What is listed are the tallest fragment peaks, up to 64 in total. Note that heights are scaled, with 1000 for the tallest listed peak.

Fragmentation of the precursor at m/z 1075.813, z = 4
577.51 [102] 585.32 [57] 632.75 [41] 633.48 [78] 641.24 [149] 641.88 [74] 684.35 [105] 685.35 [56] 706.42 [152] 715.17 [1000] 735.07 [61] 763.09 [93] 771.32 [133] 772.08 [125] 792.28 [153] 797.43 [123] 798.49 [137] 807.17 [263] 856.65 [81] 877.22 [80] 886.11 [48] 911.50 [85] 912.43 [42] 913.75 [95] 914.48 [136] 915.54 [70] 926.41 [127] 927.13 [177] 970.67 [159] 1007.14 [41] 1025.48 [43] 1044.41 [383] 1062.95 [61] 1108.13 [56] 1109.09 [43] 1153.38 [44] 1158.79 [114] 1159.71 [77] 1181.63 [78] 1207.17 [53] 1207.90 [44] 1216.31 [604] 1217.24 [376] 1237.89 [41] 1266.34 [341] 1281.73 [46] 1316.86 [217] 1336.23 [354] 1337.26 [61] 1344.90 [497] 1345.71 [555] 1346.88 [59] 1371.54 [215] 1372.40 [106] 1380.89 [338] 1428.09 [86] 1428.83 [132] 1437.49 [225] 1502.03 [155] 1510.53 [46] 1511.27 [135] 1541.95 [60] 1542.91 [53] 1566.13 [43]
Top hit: (tmt)-LQNVLNNQQFLAGTVDTQFIDENPELFQLRPAQNR
P(correct): 0.99
Other candidates: nothing close
Molecular formula: C187[13C]4H300N53[15N]O59; Monoisotopic mass: 4299.2239 Da; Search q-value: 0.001; Neutral mass: 4299.223 Da
Annotation:
  735.07 y12++
  856.65 y14++
  970.67 y16++
  1044.41 y17++
  1158.79 y19++
  1216.31 y20++
  1344.90 y23++
  1510.53 y26++
  684.35 b4+
  797.43 b5+
  911.50 b6+
  1025.48 b7+
  577.51 b8++
  1281.73 b9+
  1428.83 b10+
  715.17 b10++
  1541.95 b11+
  807.17 b12++
  1237.89 b20++
  1207.17 y20-H2O++
  685.35 b4+ M+1
  912.43 b6+ M+1
  1542.91 b11+ M+1

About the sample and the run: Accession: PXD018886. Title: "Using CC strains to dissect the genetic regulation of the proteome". Source organism: Mus musculus. Sample details: material: liver; strain: Collaborative Cross inbred strains (mixed); mixed: 10 Collaborative Cross mice of both sexes plus pooled reference channel. Proteins were cut into peptides with trypsin. Recorded with CID fragmentation (instrument: Orbitrap Fusion Lumos). Low-resolution MS/MS; allow 0.5 m/z on fragment masses.